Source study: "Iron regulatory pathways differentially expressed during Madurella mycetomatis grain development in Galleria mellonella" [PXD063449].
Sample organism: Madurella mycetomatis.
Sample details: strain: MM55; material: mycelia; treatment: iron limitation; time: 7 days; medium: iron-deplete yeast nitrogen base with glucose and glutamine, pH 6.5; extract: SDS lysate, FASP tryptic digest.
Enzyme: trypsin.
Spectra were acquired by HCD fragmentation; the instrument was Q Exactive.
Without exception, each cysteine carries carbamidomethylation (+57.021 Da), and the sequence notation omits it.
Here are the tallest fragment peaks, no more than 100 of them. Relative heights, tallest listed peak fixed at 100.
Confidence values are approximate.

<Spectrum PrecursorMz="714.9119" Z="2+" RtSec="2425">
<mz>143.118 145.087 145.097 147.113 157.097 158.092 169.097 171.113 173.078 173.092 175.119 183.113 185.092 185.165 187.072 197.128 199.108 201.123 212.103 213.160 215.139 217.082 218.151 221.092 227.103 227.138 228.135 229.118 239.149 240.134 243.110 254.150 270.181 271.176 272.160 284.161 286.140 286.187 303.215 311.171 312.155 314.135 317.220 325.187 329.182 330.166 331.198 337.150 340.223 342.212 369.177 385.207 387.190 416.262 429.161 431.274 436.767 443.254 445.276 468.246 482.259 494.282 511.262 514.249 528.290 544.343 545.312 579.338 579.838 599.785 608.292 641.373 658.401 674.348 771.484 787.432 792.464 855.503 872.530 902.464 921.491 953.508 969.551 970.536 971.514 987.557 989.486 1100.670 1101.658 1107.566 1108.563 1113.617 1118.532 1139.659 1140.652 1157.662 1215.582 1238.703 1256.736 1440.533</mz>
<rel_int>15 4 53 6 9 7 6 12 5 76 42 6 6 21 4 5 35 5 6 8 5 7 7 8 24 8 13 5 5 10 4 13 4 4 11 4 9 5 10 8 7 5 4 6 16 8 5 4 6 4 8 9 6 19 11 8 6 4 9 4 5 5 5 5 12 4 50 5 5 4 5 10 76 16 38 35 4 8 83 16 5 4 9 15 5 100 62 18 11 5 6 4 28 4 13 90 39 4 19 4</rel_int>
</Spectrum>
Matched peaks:
175.119 → y1 +R
303.215 → y2 +K
431.274 → y3 +Q
545.312 → y4 +N
658.401 → y5 +L
771.484 → y6 +I
872.530 → y7 +T
436.767 → y7 2+
987.557 → y8 +D
494.282 → y8 2+
1157.662 → y10 +GL
579.338 → y10 2+
1256.736 → y11 +V
173.092 → b2 +TA
272.160 → b3 +V
329.182 → b4 +G
158.092 → y1-NH3
286.187 → y2-NH3
528.290 → y4-NH3
641.373 → y5-NH3
855.503 → y7-NH3
969.551 → y8-H2O
970.536 → y8-NH3
1139.659 → y10-H2O
254.150 → b3-H2O
311.171 → b4-H2O
145.097 → a2
143.118 → AV-CO internal
157.097 → VG internal
171.113 → AV internal
197.128 → TI-H2O internal
201.123 → LD-CO internal
215.139 → TI internal
217.082 → DT internal
228.135 → LN internal
229.118 → LD internal
243.110 → NQ internal
270.181 → VGL internal
286.140 → GLD internal
312.155 → LDT-H2O internal
330.166 → LDT internal
385.207 → VGLD internal
387.190 → GLDT internal
579.838 → y10 2+ M+1
First choice: TAVGLDTILNQKR (very strong)
PTMs: none
Elemental formula: C61H109N19O20
Precursor error: -0.3 ppm
Explained intensity: 61%
Residues whose order the peaks leave open: T1-A2